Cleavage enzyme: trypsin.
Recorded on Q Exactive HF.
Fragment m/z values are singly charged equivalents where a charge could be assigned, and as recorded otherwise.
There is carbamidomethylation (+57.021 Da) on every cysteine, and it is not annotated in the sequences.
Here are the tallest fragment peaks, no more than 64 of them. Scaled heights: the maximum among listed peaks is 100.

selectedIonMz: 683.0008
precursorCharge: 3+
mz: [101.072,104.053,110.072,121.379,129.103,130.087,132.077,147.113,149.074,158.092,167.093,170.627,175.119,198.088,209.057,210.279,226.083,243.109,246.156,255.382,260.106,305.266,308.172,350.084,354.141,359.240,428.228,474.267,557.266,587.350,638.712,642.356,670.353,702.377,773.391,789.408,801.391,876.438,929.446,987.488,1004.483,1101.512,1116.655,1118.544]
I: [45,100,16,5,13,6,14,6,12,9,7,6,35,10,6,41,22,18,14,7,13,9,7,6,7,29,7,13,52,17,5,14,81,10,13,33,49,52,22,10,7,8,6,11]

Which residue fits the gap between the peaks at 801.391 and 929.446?
Taking the difference yields 128.055, in agreement with glutamine (Q), residue mass 128.059.

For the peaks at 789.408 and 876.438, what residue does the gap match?
The gap amounts to 87.030; the matching residue is serine (S) at residue mass 87.032.

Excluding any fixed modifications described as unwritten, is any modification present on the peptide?
None.

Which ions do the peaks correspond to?
175.119: y1 +R, 246.156: y2 +A, 359.240: y3 +L, 474.267: y4 +D, 587.350: y5 +L, 702.377: y6 +D, 789.408: y7 +S, 876.438: y8 +S, 1118.544: y10 +NQ, 428.228: b4, 557.266: b5 +E, 670.353: b6 +L, 801.391: b7 +M, 929.446: b8 +Q, 158.092: y1-NH3, 1101.512: y10-NH3, 642.356: a6, 243.109: int(QN), 260.106: int(MQ), 101.072: Imm-Q, 104.053: Imm-M

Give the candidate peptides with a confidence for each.
RAAEELMQNQSSDLDLAR
Match confidence: secure, 99%
Also possible: none found

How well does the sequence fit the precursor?
Calculation gives m/z 683.0006, hence an error of +0.3 ppm.

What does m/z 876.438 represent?
That peak, m/z 876.438, is y8: the last 8 residues (SSDLDLAR), charge 1+.

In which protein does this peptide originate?
ATP synthase epsilon chain (atpC, Q0K5M8), residues 99 to 116.

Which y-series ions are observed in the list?
y1, y2, y3, y4, y5, y6, y7, y8 and y10.